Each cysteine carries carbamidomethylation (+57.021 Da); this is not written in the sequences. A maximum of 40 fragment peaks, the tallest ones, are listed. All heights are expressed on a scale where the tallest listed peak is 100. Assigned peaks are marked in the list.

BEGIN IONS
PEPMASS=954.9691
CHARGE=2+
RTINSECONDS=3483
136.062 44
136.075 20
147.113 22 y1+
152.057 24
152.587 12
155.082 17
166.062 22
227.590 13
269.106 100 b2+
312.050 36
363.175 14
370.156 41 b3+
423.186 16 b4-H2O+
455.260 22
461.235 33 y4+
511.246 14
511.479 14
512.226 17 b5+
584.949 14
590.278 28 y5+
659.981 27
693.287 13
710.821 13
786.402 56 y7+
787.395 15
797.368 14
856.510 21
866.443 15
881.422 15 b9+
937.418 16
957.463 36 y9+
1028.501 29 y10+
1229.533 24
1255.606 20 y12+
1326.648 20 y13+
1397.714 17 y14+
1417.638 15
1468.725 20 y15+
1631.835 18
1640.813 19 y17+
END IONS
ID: MHTAAAANLAGNPVEGQEK 0.99
Modifications: none
Formula: C79H129N25O28S
Mass error: +4.0 ppm
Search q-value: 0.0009
Protein match: Leucine-rich repeat-containing protein egg-6 (egg-6, P90920)
Location: 660-678

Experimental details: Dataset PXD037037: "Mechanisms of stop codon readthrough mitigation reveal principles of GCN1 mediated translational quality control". Organisms in this study: Caenorhabditis elegans and Homo sapiens. Enzyme: trypsin. Recorded with HCD fragmentation (instrument: Q Exactive HF).